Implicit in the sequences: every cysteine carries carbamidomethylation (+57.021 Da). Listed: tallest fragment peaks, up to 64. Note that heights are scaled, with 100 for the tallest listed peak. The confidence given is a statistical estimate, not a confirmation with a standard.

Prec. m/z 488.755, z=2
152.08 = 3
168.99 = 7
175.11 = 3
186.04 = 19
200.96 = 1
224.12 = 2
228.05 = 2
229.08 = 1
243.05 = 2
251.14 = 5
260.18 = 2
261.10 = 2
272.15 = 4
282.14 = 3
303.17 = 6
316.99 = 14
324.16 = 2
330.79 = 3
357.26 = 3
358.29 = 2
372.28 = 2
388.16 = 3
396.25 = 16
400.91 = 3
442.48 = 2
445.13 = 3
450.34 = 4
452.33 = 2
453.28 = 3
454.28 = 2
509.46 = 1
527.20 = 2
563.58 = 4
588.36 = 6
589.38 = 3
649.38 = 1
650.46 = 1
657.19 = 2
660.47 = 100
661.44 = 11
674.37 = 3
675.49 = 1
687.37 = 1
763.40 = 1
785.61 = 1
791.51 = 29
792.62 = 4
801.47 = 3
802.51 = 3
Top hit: GQMPLFQR - 0.99
Theoretical neutral mass: 975.4960 Da
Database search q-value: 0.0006
Protein: Large ribosomal subunit protein uL15 (rplO, P19946)
Protein positions: 53-60
Protein's organism: Bacillus subtilis
Cleavage: one end was not made by the enzyme
Order not fixed by the main ion series: G1-Q2
Peaks accounted for: 660.47 y5, 791.51 y6, 186.04 b2, 396.25 b4-H2O or y6^2, 316.99 b3, 661.44 y5 M+1, 168.99 b2-NH3, 303.17 y2, 450.34 y3, 563.58 y4, 792.62 y6 M+1, 175.11 y1, 802.51 b7, 330.79 y5^2, 674.37 b6, 675.49 b6 M+1

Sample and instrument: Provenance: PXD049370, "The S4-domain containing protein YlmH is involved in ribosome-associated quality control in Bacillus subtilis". The analysed material came from Bacillus subtilis subsp. subtilis str. 168. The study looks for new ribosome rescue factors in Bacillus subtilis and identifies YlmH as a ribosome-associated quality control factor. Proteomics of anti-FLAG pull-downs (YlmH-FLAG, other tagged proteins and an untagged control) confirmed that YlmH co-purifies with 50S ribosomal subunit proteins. Sample details: strain: 168; material: cells; medium: LB; extract: anti-FLAG affinity pull-down, in-gel tryptic digest. Digestion enzyme: trypsin. MS used: Q Exactive Plus. Fragment tolerance: 0.5 m/z.